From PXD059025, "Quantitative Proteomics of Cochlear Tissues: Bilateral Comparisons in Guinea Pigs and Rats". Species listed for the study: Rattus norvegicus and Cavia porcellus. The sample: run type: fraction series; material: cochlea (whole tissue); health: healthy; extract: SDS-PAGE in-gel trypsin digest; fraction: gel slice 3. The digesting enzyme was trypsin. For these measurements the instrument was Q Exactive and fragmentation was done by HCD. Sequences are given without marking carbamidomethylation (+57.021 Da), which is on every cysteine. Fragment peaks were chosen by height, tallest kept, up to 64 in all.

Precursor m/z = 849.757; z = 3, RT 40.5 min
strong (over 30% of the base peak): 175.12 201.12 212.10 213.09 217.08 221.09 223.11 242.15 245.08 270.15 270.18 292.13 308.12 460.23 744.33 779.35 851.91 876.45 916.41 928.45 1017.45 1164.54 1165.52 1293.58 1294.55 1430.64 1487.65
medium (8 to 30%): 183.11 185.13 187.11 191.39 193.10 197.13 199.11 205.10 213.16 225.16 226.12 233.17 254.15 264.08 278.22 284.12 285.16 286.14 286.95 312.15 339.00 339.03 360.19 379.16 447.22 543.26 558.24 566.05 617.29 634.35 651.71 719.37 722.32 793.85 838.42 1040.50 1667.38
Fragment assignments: 175.12 is y1, 183.11 is b2-H2O, 185.13 is int(AI), 193.10 is int(YG-CO), 201.12 is b2, 205.10 is int(GF), 213.16 is int(VI), 221.09 is int(YG), 242.15 is int(GAI), 270.15 is b3-H2O, 270.18 is int(IGV), 292.13 is int(YGA), 308.12 is int(SYG), 379.16 is int(SYGA), 460.23 is y4, 722.32 is y6, 744.33 is y13^2, 779.35 is y7, 793.85 is y14^2, 916.41 is y8, 928.45 is y17^2, 1017.45 is y9, 1040.50 is y20-NH3^2, 1164.54 is y10, 1293.58 is y11, 1430.64 is y12, 1487.65 is y13
Leading candidate: SLSYGAIGVIVGHEFTHGFDNNGR [high]
Modified residues: none | Monoisotopic mass: 2546.2302 Da | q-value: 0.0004 | Precursor neutral mass: 2546.249 Da